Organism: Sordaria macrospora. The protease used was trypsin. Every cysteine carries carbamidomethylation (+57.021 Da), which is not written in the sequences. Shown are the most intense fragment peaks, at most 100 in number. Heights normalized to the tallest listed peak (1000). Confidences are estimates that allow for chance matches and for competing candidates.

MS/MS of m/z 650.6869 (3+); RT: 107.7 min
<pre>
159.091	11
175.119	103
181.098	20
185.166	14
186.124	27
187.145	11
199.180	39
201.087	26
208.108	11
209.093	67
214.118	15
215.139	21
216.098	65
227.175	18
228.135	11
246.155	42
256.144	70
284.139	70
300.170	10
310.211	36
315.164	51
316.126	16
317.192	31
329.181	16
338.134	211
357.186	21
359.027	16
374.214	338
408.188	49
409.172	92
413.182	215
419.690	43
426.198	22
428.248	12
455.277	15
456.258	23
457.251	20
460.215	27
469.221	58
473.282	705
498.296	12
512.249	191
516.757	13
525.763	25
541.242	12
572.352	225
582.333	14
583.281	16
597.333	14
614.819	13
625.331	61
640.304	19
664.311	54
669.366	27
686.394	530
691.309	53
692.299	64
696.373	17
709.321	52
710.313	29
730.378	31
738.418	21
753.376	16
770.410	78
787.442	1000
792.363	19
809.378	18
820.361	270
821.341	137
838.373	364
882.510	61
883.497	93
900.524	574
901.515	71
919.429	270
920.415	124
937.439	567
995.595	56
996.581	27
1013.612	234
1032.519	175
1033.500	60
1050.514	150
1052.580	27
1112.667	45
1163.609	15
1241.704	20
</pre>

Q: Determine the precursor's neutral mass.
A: 1949.039 Da [(m/z − 1.00728) × 3].

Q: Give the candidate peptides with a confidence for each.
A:
* QPEAPWEVILTNVVGAAR | very high

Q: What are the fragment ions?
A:
y(1): 175.119
y(2): 246.155
y(3): 317.192
y(4): 374.214
y(5): 473.282
y(6): 572.352
y(7): 686.394
y(8): 787.442
y(9): 900.524
y(10): 1013.612
y(11): 1112.667
b(4): 426.198
b(7): 838.373
b(8): 937.439
b(9): 1050.514
b(10): 1163.609
y(4)-NH3: 357.186
y(5)-NH3: 456.258
y(7)-NH3: 669.366
y(8)-NH3: 770.410
y(9)-H2O: 882.510
y(9)-NH3: 883.497
y(10)-H2O: 995.595
y(10)-NH3: 996.581
b(2)-H2O: 208.108
b(2)-NH3: 209.093
b(3)-NH3: 338.134
b(4)-H2O: 408.188
b(4)-NH3: 409.172
b(6)-NH3: 692.299
b(7)-H2O: 820.361
b(7)-NH3: 821.341
b(8)-H2O: 919.429
b(8)-NH3: 920.415
b(9)-H2O: 1032.519
b(9)-NH3: 1033.500
internal NV-CO: 186.124
internal LT-CO: 187.145
internal IL-CO: 199.180
internal EA: 201.087
internal NV: 214.118
internal LT: 215.139
internal TN: 216.098
internal IL: 227.175
internal VGA: 228.135
internal PW-CO: 256.144
internal PW: 284.139
internal TNV: 315.164
internal WE: 316.126
internal LTN: 329.181
internal PWE: 413.182
internal LTNV: 428.248
internal PWEV: 512.249
internal PWEVI: 625.331
internal PEAPWE: 710.313
internal PWEVIL: 738.418
imm W: 159.091